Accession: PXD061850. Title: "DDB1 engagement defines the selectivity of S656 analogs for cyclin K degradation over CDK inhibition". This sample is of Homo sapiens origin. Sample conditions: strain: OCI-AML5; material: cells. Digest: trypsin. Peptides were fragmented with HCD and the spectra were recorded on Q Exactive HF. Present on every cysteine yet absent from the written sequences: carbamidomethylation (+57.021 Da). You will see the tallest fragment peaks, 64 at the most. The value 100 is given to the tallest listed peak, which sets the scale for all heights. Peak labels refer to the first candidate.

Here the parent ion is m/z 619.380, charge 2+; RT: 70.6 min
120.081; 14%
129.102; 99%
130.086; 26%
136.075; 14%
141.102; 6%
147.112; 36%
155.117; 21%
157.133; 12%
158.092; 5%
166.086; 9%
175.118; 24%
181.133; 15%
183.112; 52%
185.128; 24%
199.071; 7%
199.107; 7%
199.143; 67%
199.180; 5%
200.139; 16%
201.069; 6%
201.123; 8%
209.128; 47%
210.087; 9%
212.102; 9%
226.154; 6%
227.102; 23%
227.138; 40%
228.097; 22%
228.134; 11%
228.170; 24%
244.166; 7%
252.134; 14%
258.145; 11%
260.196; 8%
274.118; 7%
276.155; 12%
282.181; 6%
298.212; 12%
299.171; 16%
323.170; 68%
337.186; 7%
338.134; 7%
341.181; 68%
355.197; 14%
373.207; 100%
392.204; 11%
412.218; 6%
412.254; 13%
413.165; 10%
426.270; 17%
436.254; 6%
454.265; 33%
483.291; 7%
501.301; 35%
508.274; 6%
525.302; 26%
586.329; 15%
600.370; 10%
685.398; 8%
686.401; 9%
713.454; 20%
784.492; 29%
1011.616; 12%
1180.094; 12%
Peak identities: 147.112 is y1 +K; 276.155 is y2 +E; 373.207 is y3 +P; 501.301 is y4 +K; 600.370 is y5 +V; 713.454 is y6 +L; 784.492 is y7 +A; 1011.616 is y9 +NL; 227.138 is b2 +[Delta:H(2)C(2)]-LS; 341.181 is b3 +N; 454.265 is b4 +L; 525.302 is b5 +A; 129.102 is y1-H2O; 130.086 is y1-NH3; 258.145 is y2-H2O; 355.197 is y3-H2O; 483.291 is y4-H2O; 209.128 is b2-H2O; 323.170 is b3-H2O; 436.254 is b4-H2O; 508.274 is b5-NH3; 199.143 is a2; 426.270 is a4; 157.133 is LA-CO internal; 185.128 is LA internal; 199.107 is PE-CO internal; 200.139 is NL-CO internal; 226.154 is KP internal; 227.102 is PE internal; 228.134 is NL internal; 228.170 is VK internal; 298.212 is LAL internal; 299.171 is NLA internal; 412.254 is NLAL internal
Potential peptides: {"[Delta:H(2)C(2)]-LSNLALVKPEK": "90%"}
PTMs: an acetaldehyde adduct on the N-terminus | Theoretical neutral mass: 1236.7442 Da | Matched intensity: 73% | Backbone bonds with an ion: 9 of 10 | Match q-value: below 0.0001 | Measured neutral mass: 1236.745 Da